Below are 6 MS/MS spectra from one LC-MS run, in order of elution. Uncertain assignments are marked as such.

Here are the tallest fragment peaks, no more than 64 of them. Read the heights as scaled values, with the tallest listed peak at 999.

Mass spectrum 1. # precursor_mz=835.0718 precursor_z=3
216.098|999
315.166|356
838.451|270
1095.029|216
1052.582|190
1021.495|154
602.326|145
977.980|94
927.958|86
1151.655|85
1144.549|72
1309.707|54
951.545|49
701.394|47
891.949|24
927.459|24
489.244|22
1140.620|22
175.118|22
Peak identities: y1 = 175.118; b2 = 216.098; b3 = 315.166; y4 = 489.244; y5 = 602.326; y6 = 701.394; y7 = 838.451; y16(2+) = 891.949; y17(2+) = 927.459; y8 = 951.545; y18(2+) = 977.980; y19(2+) = 1021.495; y9 = 1052.582; y20(2+) = 1095.029; y21(2+) = 1144.549; y10 = 1151.655; y12 = 1309.707
Peptide call: SQVFSTADDN(+0.98)QSAVTIHVLQGER (about even, 60%) / SQVFSTADDNQ(+0.98)SAVTIHVLQGER (less likely, 35%)
These differ only in where the modification sits.

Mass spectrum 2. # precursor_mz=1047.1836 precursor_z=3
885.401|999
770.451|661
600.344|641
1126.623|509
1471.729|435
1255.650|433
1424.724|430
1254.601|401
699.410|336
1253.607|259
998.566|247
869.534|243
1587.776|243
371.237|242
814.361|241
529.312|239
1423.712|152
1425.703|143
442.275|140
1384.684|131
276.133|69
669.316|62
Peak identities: internal QF = 276.133; y3 = 371.237; y4 = 442.275; y5 = 529.312; y6 = 600.344; y7 = 699.410; y8 = 770.451; b7 = 814.361; y9 = 869.534; b8 = 885.401; y10 = 998.566; y12 = 1126.623; y13 = 1255.650; y14 = 1384.684; y15 = 1471.729
Peptide call: MQFQHAAAPGLGSEQLSEEGAEVAVASAPVR at M+2 (highly likely, 90%)
Formula: C134H213N39O46S
Monoisotopic mass: 3136.5248 Da

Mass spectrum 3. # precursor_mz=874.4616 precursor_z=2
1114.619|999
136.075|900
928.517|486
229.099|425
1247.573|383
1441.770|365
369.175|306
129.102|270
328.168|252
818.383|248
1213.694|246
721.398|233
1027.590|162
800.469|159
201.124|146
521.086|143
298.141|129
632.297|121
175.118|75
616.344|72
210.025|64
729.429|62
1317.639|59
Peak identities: immonium Y = 136.075; y1 = 175.118; internal IS = 201.124; internal PM = 229.099; internal PMV = 328.168; y6 = 616.344; y14(2+) = 721.398; y7 = 729.429; y8 = 800.469; y9 = 928.517; y10 = 1027.590; y11 = 1114.619; y12 = 1213.694; y14 = 1441.770
Peptide call: AAYPMVSVQAISLSGPR at M+1 (almost certain, 99%)
Formula: C77H127N21O23S
Monoisotopic mass: 1745.9134 Da

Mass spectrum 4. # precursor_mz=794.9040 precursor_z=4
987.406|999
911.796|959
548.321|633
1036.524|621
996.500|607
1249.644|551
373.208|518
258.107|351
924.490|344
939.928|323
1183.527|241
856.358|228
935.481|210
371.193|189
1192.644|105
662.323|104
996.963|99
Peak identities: internal AAD = 258.107; b4 = 371.193; y4 = 548.321; internal PLNEAH = 662.323; y24(3+) = 911.796; y25(3+) = 935.481; y8 = 996.500; y18(2+) = 1036.524; y10 = 1192.644; y11 = 1249.644
Peptide call: LAADAPLNEAHPETFYGKGPVGYIDYPRL at M+2 (highly likely, 90%)
Formula: C147H216N36O43
Monoisotopic mass: 3173.5822 Da

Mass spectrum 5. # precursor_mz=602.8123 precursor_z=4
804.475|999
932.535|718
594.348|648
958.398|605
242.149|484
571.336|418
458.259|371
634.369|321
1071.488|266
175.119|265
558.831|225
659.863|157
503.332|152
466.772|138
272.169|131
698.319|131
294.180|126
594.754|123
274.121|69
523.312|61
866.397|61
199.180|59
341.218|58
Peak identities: y1 = 175.119; internal IQ = 242.149; internal MAA = 274.121; y8-NH3(2+) = 458.259; y8(2+) = 466.772; y4 = 503.332; y9(2+) = 523.312; y10(2+) = 558.831; y11(2+) = 594.348; y5 = 634.369; y12(2+) = 659.863; b6-H2O = 698.319; y7 = 804.475; y8 = 932.535; b8-H2O = 958.398; b9-H2O = 1071.488
Peptide call: ETTNNRMELMAAIQGLMSLKR at M+1 (highly likely, 90%)
Formula: C99H175N31O32S3
Monoisotopic mass: 2406.2182 Da

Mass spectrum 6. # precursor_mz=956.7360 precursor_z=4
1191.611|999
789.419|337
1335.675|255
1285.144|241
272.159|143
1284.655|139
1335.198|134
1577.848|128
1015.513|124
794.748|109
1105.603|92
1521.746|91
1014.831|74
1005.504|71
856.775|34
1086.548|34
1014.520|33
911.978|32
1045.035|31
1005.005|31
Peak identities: b3 = 272.159; y21(3+) = 794.748; y22(3+) = 856.775; y17(2+) = 911.978; y18(2+) = 1005.005; y18(2+)+i = 1005.504; y27(3+) = 1014.520; y19(2+) = 1086.548; y21(2+) = 1191.611; y22(2+) = 1284.655; y23(2+) = 1335.198
Peptide call: TVAFSYIGSDITWPIYWHGALGQAKQDLDETALR at M+1 (about even, 60%)

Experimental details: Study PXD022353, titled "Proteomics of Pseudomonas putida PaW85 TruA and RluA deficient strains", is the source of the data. Sample organism: Pseudomonas putida KT2440. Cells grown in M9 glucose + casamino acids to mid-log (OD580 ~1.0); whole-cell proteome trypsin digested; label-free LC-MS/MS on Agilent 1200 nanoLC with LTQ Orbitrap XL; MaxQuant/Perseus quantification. Experimental condition: strain: PaW85 (KT2440 isogenic); material: whole cells; genotype: truA deletion; medium: M9 glucose + casamino acids; time: mid-log phase. The protein sample was treated with trypsin for digestion. MS/MS acquired on LTQ Orbitrap XL.